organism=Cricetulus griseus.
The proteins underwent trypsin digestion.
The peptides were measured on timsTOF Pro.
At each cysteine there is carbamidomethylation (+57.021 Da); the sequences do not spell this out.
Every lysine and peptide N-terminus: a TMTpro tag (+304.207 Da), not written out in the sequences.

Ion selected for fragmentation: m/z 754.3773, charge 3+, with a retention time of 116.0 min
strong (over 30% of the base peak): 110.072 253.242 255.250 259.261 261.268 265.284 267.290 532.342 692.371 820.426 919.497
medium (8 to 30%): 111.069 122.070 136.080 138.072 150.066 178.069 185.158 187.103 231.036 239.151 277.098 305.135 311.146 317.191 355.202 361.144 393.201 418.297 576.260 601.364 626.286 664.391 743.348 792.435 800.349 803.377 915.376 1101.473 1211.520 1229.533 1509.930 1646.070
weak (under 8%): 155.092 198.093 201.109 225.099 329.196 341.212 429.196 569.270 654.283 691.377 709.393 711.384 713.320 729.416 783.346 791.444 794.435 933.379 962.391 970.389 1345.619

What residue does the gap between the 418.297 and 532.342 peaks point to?
The separation is 114.045, consistent with asparagine (N) at residue mass 114.043.

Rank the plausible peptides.
LNCQVIGASVDSHFCHL (confidence 99%)

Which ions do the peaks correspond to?
110.07 = Imm-H | 418.30 = b(1) | 429.20 = y(3) | 532.34 = b(2) | 576.26 = y(4) | 692.37 = b(3) | 713.32 = y(5) | 792.44 = a(4) | 800.35 = y(6) | 820.43 = b(4) | 915.38 = y(7) | 919.50 = b(5) | 1101.47 = y(9) | 1211.52 = y(11)-H2O | 1229.53 = y(11)